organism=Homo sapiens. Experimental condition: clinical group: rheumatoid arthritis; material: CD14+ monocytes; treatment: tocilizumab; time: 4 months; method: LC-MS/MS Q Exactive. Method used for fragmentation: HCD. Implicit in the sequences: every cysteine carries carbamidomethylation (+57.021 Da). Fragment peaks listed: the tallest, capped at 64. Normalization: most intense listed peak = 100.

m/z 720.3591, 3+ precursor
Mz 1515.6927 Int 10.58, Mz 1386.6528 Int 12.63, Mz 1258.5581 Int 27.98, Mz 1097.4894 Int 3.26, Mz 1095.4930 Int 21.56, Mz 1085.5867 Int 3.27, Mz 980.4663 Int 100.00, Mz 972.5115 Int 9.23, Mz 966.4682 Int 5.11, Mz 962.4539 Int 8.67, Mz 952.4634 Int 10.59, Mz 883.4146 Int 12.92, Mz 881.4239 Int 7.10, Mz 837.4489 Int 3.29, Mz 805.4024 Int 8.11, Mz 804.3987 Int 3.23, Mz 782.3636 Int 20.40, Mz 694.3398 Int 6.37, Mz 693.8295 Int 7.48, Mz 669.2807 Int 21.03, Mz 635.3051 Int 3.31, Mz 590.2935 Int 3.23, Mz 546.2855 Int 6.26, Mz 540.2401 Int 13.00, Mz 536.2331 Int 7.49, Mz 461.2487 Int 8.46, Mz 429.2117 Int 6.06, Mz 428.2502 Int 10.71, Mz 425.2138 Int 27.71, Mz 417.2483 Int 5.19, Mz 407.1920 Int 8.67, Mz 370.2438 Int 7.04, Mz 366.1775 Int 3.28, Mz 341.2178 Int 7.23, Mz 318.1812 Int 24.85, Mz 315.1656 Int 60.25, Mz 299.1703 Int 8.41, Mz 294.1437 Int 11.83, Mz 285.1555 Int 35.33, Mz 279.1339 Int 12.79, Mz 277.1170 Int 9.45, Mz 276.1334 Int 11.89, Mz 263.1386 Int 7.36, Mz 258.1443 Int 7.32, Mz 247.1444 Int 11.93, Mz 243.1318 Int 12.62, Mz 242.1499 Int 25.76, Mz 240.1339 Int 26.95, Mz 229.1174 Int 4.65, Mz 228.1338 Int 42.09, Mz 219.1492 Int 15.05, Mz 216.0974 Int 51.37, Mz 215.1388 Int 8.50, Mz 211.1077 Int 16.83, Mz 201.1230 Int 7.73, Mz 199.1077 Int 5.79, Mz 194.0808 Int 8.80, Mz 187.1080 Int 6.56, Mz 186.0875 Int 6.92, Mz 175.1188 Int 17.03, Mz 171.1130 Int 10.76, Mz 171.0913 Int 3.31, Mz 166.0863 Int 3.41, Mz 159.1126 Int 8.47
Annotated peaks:
y1+: 175.1188
y3+: 425.2138
y4+: 540.2401
y5+: 669.2807
y6+: 782.3636
y7+: 883.4146
y8+: 980.4663
y9+: 1095.4930
y10+: 1258.5581
y11+: 1386.6528
y11++: 693.8295
y12+: 1515.6927
y14++: 881.4239
y16++: 966.4682
b2+: 228.1338
b3+: 285.1555
y8-H2O+: 962.4539
b2-NH3+: 211.1077
int. GI: 171.1130
int. QG: 186.0875
int. PT: 199.1077
int. VE-CO: 201.1230
int. TI: 215.1388
int. FV-CO: 219.1492
int. VE: 229.1174
int. EK-H2O: 240.1339
int. IE: 243.1318
int. FV: 247.1444
int. EK: 258.1443
int. QGI: 299.1703
int. GIF: 318.1812
int. KYD: 407.1920
int. GIFV: 417.2483
int. EKYD: 536.2331
Top candidate: VQGIFVEKYDPTIEDSYR
Probability: 0.99
Chemical formula: C98H147N23O32; Calculated mass: 2158.0582 Da; Explained intensity: 64%; Bonds covered: 14 of 17; Observed mass: 2158.055 Da